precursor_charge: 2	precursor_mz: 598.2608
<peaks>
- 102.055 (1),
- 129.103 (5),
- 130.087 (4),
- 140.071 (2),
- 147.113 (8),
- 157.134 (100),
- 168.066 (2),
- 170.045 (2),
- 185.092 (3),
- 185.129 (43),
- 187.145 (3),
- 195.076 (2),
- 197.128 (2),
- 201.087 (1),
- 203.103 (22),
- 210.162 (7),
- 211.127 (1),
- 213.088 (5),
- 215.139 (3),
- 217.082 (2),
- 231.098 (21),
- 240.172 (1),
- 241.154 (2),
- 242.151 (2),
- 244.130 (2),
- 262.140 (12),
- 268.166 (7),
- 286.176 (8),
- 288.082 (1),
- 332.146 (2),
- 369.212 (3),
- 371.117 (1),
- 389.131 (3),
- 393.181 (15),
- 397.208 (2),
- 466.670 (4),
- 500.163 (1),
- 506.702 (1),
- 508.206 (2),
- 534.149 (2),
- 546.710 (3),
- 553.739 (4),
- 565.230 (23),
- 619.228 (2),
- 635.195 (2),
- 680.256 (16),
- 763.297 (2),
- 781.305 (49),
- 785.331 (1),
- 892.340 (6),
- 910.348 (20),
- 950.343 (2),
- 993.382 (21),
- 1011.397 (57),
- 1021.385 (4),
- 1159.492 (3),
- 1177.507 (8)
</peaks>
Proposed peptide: ALTETDGDMDK - confident
PTMs: none | Formula: C47H78N12O22S | Monoisotopic mass: 1194.5074 Da | Mass error: -0.3 ppm | Explained intensity: 88% | Cleavages seen: 9 of 10 | From protein: Elongation factor Ts (tsf, P80700)
Fragment ions: 147.113 y1 | 262.140 y2 | 393.181 y3 | 508.206 y4 | 565.230 y5 | 680.256 y6 | 781.305 y7 | 910.348 y8 | 1011.397 y9 | 185.129 b2 | 286.176 b3 | 129.103 y1-H2O | 130.087 y1-NH3 | 244.130 y2-H2O | 763.297 y7-H2O | 892.340 y8-H2O | 993.382 y9-H2O | 553.739 y10-H2O^2+ | 268.166 b3-H2O | 397.208 b4-H2O | 785.331 b8-H2O | 157.134 a2 | 187.145 int LT-CO | 197.128 int LT-H2O | 203.103 int TE-CO | 213.088 int TE-H2O | 215.139 int LT | 217.082 int TD | 231.098 int TE | 288.082 int DGD | 332.146 int TET | 389.131 int TDGD | 102.055 imm(E)

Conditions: Taxonomy: Bacillus subtilis subsp. subtilis str. 168. Recorded for this sample: strain: 168. The protease used was trypsin. MS/MS acquired on Q Exactive.